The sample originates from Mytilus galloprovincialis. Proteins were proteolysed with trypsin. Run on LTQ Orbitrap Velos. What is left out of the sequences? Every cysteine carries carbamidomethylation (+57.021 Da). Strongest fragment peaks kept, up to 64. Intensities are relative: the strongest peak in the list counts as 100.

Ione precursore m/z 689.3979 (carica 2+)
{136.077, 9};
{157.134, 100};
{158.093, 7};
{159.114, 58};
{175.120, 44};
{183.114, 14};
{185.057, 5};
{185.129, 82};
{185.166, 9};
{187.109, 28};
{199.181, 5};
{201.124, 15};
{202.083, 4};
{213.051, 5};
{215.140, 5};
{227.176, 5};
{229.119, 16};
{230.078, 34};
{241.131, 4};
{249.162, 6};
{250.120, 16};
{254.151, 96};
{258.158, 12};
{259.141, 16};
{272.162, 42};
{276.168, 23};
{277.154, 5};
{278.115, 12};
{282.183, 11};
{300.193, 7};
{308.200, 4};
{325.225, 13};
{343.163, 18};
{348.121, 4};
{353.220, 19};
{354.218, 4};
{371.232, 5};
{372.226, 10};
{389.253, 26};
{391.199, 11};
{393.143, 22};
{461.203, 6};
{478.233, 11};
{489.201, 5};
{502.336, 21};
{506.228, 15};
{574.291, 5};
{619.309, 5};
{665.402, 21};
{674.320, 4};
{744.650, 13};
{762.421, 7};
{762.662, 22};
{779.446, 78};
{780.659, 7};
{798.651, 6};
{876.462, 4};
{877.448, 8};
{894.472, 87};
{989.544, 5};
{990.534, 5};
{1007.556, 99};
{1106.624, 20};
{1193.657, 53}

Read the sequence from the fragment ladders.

The precursor m/z of 689.3979 at charge 2+ translates to a neutral mass of 1376.781 Da.

y-ion series, C-terminus onward, starting at 19.018 (water plus a proton):
y1 175.120: +156.102 = R
y2 276.168: +101.048 = T
y3 389.253: +113.085 = L/I
y4 502.336: +113.083 = L/I
y5 665.402: +163.066 = Y
y6 779.446: +114.044 = N
y7 894.472: +115.026 = D
y8 1007.556: +113.084 = L/I
y9 1106.624: +99.068 = V
y10 1193.657: +87.033 = S
Last y ion to whole peptide (MH+): 184.13 = a gap consistent with A + L/I

From a start of one proton (1.007), the b ions read from the N-terminal end:
b2 185.129: +184.122 = a gap consistent with A + L/I
b3 272.162: +87.033 = S
b4 371.232: +99.070 = V
b? 989.544: +618.312 = unidentified residues
Gap between the last b ion and the whole peptide (MH+, less water): 370.23 = unidentified residues

What the steps support is <184.122>SVLDNYLLTR; they leave the rest open. I and L are not distinguished.

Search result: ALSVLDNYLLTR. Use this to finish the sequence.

AL weighs 184.121, for the gap of 184.122.
Peptide mass: 1376.766 Da (calculated).

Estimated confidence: 99%
Peak labels: Y immonium (136.077) | a_2 (157.134) | y_1-17 (158.093) | SV-28 internal (159.114) | y_1 (175.120) | LS-18 internal (183.114) | b_2 (185.129) | SV internal (187.109) | LL-28 internal (199.181) | LS internal (201.124) | DN-28 internal (202.083) | LT internal (215.140) | LL internal (227.176) | LD internal (229.119) | DN internal (230.078) | YL-28 internal (249.162) | NY-28 internal (250.120) | b_3-18 (254.151) | y_2-18 (258.158) | y_2-17 (259.141) | b_3 (272.162) | y_2 (276.168) | YL internal (277.154) | NY internal (278.115) | LSV-18 internal (282.183) | LSV internal (300.193) | LDN internal (343.163) | b_4-18 (353.220) | b_4 (371.232) | y_3-17 (372.226) | y_3 (389.253) | NYL internal (391.199) | DNY internal (393.143) | y_4 (502.336) | LDNY internal (506.228) | y_5 (665.402) | y_6-17 (762.421) | y_6 (779.446) | y_7-17 (877.448) | y_7 (894.472) | b_9 (989.544) | y_8-17 (990.534) | y_8 (1007.556) | y_9 (1106.624) | y_10 (1193.657)